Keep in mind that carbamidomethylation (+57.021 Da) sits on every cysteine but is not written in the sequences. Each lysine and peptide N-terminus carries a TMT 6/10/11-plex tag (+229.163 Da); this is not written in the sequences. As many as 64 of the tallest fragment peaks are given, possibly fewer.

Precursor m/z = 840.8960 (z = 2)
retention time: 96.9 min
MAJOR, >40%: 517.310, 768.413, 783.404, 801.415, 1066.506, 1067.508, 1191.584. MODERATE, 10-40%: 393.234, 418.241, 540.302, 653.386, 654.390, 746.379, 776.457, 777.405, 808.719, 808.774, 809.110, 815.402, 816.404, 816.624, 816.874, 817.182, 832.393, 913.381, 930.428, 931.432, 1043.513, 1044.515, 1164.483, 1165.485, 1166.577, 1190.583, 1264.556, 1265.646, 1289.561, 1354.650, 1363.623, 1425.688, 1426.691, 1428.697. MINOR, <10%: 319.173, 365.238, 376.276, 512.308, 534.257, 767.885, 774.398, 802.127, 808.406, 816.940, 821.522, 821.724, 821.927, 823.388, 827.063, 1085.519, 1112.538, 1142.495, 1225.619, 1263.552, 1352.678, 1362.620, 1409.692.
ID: YFIDS[Phospho]NDVVSGR (confidence 0.99)
Modified residues: phosphorylation on S5 | Formula: C68[13C]4H111N17[15N]O26P | Precursor mass error: +0.9 ppm | Cleavages seen: 8 of 11 | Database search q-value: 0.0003 | Organism: Plasmodium falciparum | Precursor neutral mass: 1679.777 Da
Annotation: 319.173 -> y3 | 365.238 -> a1 | 393.234 -> b1 | 418.241 -> y4 | 512.308 -> a2 | 517.310 -> y5 | 540.302 -> b2 | 653.386 -> b3 | 746.379 -> y7 | 768.413 -> b4 | 815.402 -> y8-H3PO4 | 913.381 -> y8 | 930.428 -> y9-H3PO4 | 931.432 -> y9-H3PO4 13C | 1043.513 -> y10-H3PO4 | 1066.506 -> b7-H3PO4 | 1164.483 -> b7 | 1190.583 -> y11-H3PO4 | 1263.552 -> b8 | 1362.620 -> b9

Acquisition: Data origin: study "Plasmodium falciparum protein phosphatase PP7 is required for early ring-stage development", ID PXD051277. Sample source (organism): Plasmodium falciparum 3D7. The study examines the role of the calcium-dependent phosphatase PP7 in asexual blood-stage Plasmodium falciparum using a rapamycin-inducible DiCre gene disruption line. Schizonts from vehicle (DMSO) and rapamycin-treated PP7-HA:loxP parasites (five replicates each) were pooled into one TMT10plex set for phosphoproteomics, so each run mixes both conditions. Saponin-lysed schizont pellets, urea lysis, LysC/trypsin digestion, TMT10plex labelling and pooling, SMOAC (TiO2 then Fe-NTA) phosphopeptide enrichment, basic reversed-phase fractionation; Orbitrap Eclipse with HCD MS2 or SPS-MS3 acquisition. The sample: strain: 3D7 DiCre PP7-HA:loxP; material: schizonts (saponin-lysed parasite pellet); medium: RPMI 1640 with Albumax II in human erythrocytes; extract: SMOAC phosphopeptide enrichment, basic reversed-phase fractionation; tmt channels: vehicle (DMSO) vs rapamycin-induced PP7 disruption, 5 each; fraction: fraction 4. The sample was digested using trypsin. Note that the data were acquired on Orbitrap Eclipse with CID fragmentation.